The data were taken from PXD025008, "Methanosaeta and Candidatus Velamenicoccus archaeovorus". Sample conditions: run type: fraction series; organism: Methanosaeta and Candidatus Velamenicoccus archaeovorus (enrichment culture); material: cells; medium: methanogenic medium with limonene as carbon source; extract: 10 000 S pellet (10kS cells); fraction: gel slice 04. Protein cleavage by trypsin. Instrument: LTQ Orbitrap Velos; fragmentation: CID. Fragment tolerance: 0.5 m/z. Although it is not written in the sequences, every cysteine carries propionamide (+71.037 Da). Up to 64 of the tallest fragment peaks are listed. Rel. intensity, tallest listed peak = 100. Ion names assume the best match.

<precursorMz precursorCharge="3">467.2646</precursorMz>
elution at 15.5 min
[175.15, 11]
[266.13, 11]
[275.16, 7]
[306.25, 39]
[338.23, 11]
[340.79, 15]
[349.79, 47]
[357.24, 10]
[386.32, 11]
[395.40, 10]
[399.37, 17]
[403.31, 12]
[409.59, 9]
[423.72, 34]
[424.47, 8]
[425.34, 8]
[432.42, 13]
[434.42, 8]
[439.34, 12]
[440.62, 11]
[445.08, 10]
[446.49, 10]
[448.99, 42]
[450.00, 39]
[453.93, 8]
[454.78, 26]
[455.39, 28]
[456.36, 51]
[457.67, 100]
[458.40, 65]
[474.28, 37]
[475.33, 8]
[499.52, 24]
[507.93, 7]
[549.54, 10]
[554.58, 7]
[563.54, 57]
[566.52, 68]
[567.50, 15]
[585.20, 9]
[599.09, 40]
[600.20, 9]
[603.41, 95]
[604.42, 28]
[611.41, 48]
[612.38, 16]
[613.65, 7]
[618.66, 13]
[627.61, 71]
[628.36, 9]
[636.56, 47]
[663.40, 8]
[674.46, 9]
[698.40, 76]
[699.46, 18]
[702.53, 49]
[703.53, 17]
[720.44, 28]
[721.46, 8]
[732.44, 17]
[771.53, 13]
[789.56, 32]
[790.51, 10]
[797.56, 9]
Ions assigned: 275.16 [y3], 403.31 [y4], 474.28 [y5], 611.41 [y6], 306.25 [y6 2+], 698.40 [y7], 349.79 [y7 2+], 797.56 [y8], 399.37 [y8 2+], 357.24 [b3], 456.36 [b4], 603.41 [b5], 702.53 [b6], 789.56 [b7], 395.40 [b7 2+], 499.52 [b9 2+], 563.54 [b10 2+], 599.09 [b11 2+], 627.61 [b12 2+], 439.34 [b4-NH3], 771.53 [b7-H2O], 454.78 [b8-H2O 2+], 554.58 [b10-H2O 2+], 386.32 [b7-H2O 2+ or y4-NH3], 475.33 [y5 isotope], 604.42 [b5 isotope], 612.38 [y6 isotope], 699.46 [y7 isotope], 703.53 [b6 isotope], 790.51 [b7 isotope]
Peptide call: RTVVFVSHAQAGK (confidence 0.99)
Theoretical neutral mass: 1398.7732 Da; Intensity explained: 56%; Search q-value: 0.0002